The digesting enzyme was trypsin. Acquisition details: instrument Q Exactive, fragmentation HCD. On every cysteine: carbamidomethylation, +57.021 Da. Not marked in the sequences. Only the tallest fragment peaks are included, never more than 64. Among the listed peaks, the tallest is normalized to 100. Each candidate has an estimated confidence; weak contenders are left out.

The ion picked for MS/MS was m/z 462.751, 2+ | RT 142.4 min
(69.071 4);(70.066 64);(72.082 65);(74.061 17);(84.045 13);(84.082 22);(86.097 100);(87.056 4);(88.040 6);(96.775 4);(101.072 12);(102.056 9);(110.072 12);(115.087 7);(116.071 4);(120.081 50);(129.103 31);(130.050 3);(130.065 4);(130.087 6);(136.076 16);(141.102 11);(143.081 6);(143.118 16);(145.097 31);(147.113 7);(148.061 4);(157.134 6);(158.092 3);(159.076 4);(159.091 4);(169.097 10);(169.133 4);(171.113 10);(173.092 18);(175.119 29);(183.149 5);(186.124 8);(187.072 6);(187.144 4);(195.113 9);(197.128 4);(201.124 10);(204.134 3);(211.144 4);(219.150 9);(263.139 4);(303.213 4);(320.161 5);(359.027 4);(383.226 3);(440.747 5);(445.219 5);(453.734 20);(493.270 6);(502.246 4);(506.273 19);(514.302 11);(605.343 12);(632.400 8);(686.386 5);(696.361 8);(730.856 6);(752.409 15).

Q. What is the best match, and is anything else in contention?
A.
#1 TAFVSPFR - probable, 95%

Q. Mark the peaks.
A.
ion	m/z
y1	175.119
y4	506.273
y5	605.343
y6	752.409
b2	173.092
b3	320.161
y1-NH3	158.092
a1	74.061
a2	145.097
Imm-P	70.066
Imm-V	72.082
Imm-F	120.081